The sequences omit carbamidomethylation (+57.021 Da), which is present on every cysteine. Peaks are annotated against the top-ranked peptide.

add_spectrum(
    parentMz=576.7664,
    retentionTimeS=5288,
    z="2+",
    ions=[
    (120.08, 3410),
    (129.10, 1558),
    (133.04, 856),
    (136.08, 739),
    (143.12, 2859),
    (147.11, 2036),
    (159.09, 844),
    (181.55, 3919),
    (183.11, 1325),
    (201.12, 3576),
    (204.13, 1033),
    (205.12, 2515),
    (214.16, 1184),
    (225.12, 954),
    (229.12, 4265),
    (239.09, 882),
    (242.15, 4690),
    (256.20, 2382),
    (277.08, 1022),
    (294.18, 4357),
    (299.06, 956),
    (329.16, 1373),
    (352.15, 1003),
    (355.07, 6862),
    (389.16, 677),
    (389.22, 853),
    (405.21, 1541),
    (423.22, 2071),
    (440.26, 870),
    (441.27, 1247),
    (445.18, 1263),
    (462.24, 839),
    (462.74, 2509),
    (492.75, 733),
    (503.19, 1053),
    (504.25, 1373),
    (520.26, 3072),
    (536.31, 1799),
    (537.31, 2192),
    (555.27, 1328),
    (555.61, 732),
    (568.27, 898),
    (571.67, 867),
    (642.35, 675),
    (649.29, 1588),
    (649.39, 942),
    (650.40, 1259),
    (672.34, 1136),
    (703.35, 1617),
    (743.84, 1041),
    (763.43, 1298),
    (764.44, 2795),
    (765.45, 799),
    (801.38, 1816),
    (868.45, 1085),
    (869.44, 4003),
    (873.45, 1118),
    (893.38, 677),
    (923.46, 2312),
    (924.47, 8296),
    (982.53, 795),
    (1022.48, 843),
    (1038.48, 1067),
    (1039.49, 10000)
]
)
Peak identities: 205.12 is y2 +SV, 352.15 is y3 +M[Oxidation], 649.29 is y6 +PAE, 242.15 is b2 +IQ, 389.22 is b3 +F, 504.25 is b4 +D, 672.34 is b6 +PA, 801.38 is b7 +E, 225.12 is b2-NH3, 214.16 is a2, 120.08 is immonium F
Top candidate: IQFDPAEM[Oxidation]SV (confidence 99%)
Elemental formula: C50H77N11O18S
Monoisotopic mass: 1151.5169 Da
Explained intensity: 16%
Cleavages seen: 6 of 9
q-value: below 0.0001
Organism: Mus musculus
Observed mass: 1151.518 Da
Stretches of unproven order: I1-Q2, P5-A6, S9-V10
Probable co-eluting peptide: IDCNLLEFK, 2+, precursor 576.29. Ions: 147.11 is y1, 229.12 is b2, 294.18 is y2, 423.22 is y3, 503.19 is b4, 536.31 is y4, 649.39 is y5, 763.43 is y6, 923.46 is y7

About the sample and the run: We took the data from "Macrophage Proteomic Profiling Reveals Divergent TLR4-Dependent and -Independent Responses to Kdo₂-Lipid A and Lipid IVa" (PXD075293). The sample was prepared from Mus musculus. Recorded for this sample: strain: immortalized bone-marrow-derived macrophages (iBMDM); material: cells; genotype: wild type; treatment: Pam3CSK4 priming then transfected Kdo2-lipid A (double stimulation); time: 6 h priming then 24 h transfection. The proteins were cleaved with trypsin. MS/MS on LTQ Orbitrap Elite, fragmentation by HCD.